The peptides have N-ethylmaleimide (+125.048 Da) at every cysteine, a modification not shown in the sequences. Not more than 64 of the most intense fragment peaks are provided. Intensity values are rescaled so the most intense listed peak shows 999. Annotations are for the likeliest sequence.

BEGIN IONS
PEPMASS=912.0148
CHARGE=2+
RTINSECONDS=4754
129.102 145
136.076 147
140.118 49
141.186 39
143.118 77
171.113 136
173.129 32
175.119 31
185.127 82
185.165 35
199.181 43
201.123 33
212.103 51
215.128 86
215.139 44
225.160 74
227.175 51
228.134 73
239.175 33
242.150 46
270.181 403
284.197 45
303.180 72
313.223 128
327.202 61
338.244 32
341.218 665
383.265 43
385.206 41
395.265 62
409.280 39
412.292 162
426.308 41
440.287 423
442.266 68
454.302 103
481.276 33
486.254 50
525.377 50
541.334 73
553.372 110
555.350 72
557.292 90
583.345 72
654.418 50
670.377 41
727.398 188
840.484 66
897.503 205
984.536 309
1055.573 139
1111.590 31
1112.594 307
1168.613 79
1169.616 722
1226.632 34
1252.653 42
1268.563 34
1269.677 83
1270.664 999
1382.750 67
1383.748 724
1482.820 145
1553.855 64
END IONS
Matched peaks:
m/z 185.13: y(1) +R(+10)
m/z 385.21: y(3) +AE
m/z 486.25: y(4) +T
m/z 557.29: y(5) +A
m/z 670.38: y(6) +L
m/z 727.40: y(7) +G
m/z 840.48: y(8) +L
m/z 897.50: y(9) +G
m/z 984.54: y(10) +S
m/z 1055.57: y(11) +A
m/z 1112.59: y(12) +G
m/z 1169.62: y(13) +G
m/z 1270.66: y(14) +T
m/z 1383.75: y(15) +I
m/z 1482.82: y(16) +V
m/z 1553.86: y(17) +A
m/z 171.11: b(2) +GL
m/z 270.18: b(3) +V
m/z 341.22: b(4) +A
m/z 440.29: b(5) +V
m/z 553.37: b(6) +I
m/z 654.42: b(7) +T
m/z 1252.65: y(14)-H2O
m/z 143.12: a(2)
m/z 313.22: a(4)
m/z 412.29: a(5)
m/z 525.38: a(6)
m/z 215.14: int IT
m/z 228.13: int GLG
m/z 242.15: int GLA
m/z 284.20: int LVA
m/z 383.27: int LVAV
Ranked matches:
#1 GLVAVITGGASGLGLATAER(+10), almost certain
Molecular formula: C72[13C]6H137N19[15N]4O26
Precursor mass error: -2.0 ppm
Backbone bonds with an ion: 17 of 19
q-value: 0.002

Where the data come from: Proteins were subjected to digestion with trypsin. Which instrument and fragmentation? Q Exactive HF and HCD.